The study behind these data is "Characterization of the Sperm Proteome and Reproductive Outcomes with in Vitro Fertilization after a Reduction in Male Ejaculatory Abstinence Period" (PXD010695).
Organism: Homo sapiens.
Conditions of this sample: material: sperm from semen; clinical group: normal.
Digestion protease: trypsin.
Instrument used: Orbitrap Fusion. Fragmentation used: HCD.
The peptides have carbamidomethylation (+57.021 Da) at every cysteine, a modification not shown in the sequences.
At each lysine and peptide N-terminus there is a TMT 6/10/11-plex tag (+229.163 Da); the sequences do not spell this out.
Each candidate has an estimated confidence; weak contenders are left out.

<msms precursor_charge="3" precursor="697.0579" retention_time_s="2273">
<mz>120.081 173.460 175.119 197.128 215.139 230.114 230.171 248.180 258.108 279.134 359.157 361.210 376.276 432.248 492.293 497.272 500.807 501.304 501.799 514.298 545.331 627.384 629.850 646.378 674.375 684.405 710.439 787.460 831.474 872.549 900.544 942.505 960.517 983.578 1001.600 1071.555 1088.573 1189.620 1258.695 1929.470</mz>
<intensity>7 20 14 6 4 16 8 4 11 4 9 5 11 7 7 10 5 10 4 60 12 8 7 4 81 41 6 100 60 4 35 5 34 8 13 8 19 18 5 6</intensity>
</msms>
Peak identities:
175.119,y1
514.298,y4
627.384,y5
684.405,y6
831.474,y7
960.517,y8
1088.573,y9
1189.620,y10
361.210,b1
432.248,b2
545.331,b3
674.375,b4
787.460,b5
900.544,b6
1001.600,b7
1258.695,b9
497.272,y4-NH3
942.505,y8-H2O
1071.555,y9-NH3
983.578,b7-H2O
646.378,a4
872.549,a6
197.128,internal LT-H2O
215.139,internal LT
230.114,internal TQ
258.108,internal QE
359.157,internal TQE
120.081,imm F
230.171,tag ion
Likeliest peptide: MALELLTQEFGIPIER
Match confidence: confident, 99%
Could also be: none
Mods: only the fixed ones
Formula: C92[13C]4H158N21[15N]O27S
Calculated monoisotopic mass: 2088.1492 Da
Cleavages seen: 13 of 15
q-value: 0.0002
From protein: Alanine--tRNA ligase, cytoplasmic (AARS1, P49588)
Residues: 117-132
Protein's organism: Homo sapiens
Observed mass: 2088.152 Da
Order not shown by the fragments: P13-E15